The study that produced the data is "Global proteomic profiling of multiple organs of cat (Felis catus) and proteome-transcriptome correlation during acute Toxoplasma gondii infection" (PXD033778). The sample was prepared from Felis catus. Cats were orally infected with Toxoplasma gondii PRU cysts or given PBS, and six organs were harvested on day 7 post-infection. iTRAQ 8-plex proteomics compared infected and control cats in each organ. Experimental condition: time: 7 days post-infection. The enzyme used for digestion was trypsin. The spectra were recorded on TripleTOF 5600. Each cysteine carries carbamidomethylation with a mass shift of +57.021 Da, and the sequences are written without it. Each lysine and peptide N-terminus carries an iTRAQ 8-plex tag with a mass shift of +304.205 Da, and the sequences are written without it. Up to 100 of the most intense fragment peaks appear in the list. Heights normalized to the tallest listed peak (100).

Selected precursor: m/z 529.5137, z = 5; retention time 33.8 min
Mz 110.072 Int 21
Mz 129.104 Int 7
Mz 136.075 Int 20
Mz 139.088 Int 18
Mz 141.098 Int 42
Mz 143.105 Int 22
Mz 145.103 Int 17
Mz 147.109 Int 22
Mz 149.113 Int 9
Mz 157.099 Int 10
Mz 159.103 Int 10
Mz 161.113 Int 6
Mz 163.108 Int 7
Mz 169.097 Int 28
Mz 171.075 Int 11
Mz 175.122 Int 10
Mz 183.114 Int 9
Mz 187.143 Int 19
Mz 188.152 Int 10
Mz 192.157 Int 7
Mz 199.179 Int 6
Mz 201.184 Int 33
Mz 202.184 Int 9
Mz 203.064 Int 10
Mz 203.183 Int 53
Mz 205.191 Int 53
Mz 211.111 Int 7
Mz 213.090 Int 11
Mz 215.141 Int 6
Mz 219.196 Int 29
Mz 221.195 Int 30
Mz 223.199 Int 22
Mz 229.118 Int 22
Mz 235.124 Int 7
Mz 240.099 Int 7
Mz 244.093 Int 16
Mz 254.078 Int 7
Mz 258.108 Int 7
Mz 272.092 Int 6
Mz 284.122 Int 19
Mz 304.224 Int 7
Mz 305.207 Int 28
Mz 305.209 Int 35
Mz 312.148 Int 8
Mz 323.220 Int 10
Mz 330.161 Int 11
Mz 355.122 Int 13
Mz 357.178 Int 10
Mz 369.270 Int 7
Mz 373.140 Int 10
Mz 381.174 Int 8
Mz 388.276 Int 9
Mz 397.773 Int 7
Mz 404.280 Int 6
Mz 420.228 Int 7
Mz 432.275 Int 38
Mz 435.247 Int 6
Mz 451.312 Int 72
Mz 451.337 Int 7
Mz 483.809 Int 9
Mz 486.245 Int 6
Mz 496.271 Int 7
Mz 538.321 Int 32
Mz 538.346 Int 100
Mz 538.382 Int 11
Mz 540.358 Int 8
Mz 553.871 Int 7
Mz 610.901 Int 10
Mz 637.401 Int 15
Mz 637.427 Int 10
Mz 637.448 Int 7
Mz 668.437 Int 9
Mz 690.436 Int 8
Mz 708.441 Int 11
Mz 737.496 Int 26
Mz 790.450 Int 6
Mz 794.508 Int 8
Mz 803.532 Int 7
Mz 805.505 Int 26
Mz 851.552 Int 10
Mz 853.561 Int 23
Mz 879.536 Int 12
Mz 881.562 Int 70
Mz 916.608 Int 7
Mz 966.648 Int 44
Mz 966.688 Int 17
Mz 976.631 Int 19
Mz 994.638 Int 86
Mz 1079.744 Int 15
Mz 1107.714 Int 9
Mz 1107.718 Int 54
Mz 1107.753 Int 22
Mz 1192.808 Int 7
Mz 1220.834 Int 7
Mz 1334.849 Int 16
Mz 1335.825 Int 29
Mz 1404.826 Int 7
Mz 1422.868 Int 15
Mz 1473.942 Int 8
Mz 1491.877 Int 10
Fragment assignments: 284.122 internal DPA, 305.209 whole tag, 330.161 internal TID, 397.773 b2²⁺, 432.275 b3-H2O²⁺, 451.312 y1, 538.346 y2, 610.901 b6²⁺, 637.427 y3, 668.437 b7²⁺, 690.436 y4-H2O, 708.441 y4, 737.496 b1, 805.505 y5, 853.561 a3, 881.562 b3, 966.648 a4, 976.631 b4-H2O, 994.638 b4, 1107.718 b5, 1220.834 b6, 1335.825 b7, 1422.868 b8, 1491.877 b9-H2O
Ranking:
1. KGSLLIDSSTIDPAVSK	near certain
Mods: only the fixed ones | Chemical formula: C96[13C]21H203N28[15N]3O36 | Calculated monoisotopic mass: 2642.5623 Da | Mass error: -11.4 ppm | Share of listed intensity explained: 42% | Backbone bonds with an ion: 13 of 16 | Source protein: 3-hydroxyisobutyrate dehydrogenase (HIBADH, A0ABI7XB76) | Location: 125-141 | Organism: Felis catus | Stretches of unproven order: S9-D12